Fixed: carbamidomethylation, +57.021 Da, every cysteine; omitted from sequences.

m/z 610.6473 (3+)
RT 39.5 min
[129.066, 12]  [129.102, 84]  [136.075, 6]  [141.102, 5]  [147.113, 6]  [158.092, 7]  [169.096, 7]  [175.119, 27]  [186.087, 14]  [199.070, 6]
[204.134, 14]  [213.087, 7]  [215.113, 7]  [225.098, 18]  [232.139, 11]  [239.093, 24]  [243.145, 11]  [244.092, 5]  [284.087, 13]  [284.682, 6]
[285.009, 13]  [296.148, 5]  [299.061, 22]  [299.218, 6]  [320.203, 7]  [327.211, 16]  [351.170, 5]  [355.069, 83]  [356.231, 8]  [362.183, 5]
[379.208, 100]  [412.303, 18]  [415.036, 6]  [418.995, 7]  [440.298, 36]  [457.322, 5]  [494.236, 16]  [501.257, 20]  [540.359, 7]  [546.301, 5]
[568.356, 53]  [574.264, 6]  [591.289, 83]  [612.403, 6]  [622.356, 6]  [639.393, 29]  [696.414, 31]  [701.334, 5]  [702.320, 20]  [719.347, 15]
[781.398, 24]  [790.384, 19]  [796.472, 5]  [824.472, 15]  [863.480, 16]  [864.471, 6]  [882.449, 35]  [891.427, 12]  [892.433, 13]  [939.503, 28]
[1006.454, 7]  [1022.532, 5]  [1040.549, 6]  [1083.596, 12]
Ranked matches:
1) RGIIQAGQDTAQPDFGR - secure
Modifications: none
Mass error: +1.1 ppm
Explained intensity: 59%
Backbone bonds with an ion: 14 of 16
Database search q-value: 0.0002
Protein: prephenate dehydrogenase (SAMN04488557_2753, A0A1I7NQ07)
Measured neutral mass: 1828.920 Da
Interpreted peaks:
[129.066, 12](internal AG)  [129.102, 84](?)  [136.075, 6](?)  [141.102, 5](?)  [147.113, 6](?)  [158.092, 7](y1-NH3)  [169.096, 7](?)  [175.119, 27](y1)  [186.087, 14](internal GQ)  [199.070, 6](?)
[204.134, 14](?)  [213.087, 7](internal PD)  [215.113, 7](y2-NH3)  [225.098, 18](?)  [232.139, 11](y2)  [239.093, 24](?)  [243.145, 11](?)  [244.092, 5](internal QD)  [284.087, 13](?)  [284.682, 6](b5++)
[285.009, 13](?)  [296.148, 5](y5++)  [299.061, 22](?)  [299.218, 6](a3)  [320.203, 7](b6++)  [327.211, 16](b3)  [351.170, 5](y6-H2O++)  [355.069, 83](?)  [356.231, 8](?)  [362.183, 5](y3-NH3)
[379.208, 100](y3)  [412.303, 18](a4)  [415.036, 6](?)  [418.995, 7](?)  [440.298, 36](b4)  [457.322, 5](?)  [494.236, 16](y4)  [501.257, 20](?)  [540.359, 7](a5)  [546.301, 5](?)
[568.356, 53](b5)  [574.264, 6](y5-NH3)  [591.289, 83](y5)  [612.403, 6](?)  [622.356, 6](?)  [639.393, 29](b6)  [696.414, 31](b7)  [701.334, 5](y6-H2O)  [702.320, 20](y6-NH3)  [719.347, 15](y6)
[781.398, 24](?)  [790.384, 19](y7)  [796.472, 5](?)  [824.472, 15](b8)  [863.480, 16](?)  [864.471, 6](?)  [882.449, 35](?)  [891.427, 12](y8)  [892.433, 13](y8 isotope)  [939.503, 28](b9)
[1006.454, 7](y9)  [1022.532, 5](b10-H2O)  [1040.549, 6](b10)  [1083.596, 12](?)

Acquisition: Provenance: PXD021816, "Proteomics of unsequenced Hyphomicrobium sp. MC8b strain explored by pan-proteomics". The specimen is from Hyphomicrobium sp. MC8b. The sample: strain: MC8b; material: cells; medium: mineral minimal medium; time: exponential phase; genome: PRJEB40967. Digested with trypsin. Instrument of acquisition: Q Exactive HF.